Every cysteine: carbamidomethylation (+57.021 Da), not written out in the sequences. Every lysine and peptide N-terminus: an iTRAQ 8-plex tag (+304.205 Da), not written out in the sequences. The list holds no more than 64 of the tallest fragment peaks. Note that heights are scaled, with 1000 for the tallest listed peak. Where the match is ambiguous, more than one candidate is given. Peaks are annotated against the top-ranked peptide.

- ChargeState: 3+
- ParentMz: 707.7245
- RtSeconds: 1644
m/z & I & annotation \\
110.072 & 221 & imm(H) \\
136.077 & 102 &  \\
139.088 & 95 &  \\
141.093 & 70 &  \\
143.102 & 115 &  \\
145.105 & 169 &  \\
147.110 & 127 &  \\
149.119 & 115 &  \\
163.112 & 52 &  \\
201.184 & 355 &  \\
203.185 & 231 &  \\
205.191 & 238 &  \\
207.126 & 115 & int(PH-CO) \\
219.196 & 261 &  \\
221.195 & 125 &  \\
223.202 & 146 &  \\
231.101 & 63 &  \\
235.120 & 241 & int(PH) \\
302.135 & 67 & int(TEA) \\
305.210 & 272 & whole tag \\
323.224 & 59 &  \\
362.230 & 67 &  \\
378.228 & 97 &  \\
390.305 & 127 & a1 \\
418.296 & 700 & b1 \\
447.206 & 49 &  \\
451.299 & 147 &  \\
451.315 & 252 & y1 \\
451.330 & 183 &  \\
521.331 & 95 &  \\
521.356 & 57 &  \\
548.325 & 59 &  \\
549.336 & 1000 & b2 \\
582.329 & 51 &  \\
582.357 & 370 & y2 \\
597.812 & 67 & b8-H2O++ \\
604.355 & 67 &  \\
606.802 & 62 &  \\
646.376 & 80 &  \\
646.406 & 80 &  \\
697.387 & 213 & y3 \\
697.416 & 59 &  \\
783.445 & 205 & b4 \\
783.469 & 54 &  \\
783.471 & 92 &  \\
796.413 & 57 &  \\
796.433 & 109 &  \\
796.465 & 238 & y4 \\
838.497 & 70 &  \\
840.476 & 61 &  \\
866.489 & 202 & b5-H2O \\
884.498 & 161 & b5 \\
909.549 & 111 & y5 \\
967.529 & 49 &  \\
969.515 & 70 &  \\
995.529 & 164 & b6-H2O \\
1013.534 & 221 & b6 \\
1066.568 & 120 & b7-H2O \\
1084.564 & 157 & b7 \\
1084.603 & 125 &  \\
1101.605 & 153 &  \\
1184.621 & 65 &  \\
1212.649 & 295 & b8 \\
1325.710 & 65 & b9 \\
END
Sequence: IMPHTEAQIVDMK (prob. 0.99)
Elemental formula: C79[13C]14H157N23[15N]2O26S2; Mass error: -3.1 ppm; Explained intensity: 56%; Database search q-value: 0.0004; Source protein: Medium-chain acyl-CoA ligase ACSF2, mitochondrial (ACSF2, A0ABI8ADC0); Location: 408-420; Organism: Felis catus; Order taken from the database: P3-H4

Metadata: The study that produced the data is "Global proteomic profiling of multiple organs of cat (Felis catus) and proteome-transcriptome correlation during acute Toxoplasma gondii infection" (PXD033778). The sample is from Felis catus. Conditions of this sample: time: 7 days post-infection. Digestion enzyme: trypsin. Recorded on TripleTOF 5600.